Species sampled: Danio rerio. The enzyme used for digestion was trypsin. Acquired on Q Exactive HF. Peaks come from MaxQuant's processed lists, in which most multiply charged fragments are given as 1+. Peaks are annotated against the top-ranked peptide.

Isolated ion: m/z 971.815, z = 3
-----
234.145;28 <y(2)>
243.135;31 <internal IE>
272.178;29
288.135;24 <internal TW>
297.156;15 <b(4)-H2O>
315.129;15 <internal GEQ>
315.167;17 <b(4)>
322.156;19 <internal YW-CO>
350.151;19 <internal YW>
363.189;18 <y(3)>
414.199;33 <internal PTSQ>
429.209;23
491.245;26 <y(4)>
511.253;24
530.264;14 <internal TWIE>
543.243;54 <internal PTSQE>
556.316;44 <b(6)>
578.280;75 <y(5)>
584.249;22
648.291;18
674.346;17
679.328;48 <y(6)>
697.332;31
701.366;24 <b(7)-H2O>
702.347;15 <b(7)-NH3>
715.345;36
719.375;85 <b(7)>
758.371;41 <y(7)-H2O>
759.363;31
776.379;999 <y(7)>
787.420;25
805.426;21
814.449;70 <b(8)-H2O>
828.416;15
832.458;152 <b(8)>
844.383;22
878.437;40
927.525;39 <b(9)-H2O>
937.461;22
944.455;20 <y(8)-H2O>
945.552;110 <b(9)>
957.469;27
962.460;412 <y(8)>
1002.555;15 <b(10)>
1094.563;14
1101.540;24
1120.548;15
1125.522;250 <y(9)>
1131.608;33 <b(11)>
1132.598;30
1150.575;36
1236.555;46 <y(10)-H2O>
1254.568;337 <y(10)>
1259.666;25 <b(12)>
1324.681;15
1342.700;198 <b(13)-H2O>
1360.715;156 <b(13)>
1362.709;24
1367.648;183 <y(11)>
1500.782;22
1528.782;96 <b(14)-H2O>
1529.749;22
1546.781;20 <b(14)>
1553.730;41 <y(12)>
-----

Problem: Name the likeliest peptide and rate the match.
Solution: LGGSLQYILGEQTWIEYWPTSQESK
Match probability: 0.99

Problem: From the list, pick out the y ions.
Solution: y2, y3, y4, y5, y6, y7, y8, y9, y10, y11 and y12.

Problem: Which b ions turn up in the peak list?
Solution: b4, b6, b7, b8, b9, b10, b11, b12, b13 and b14.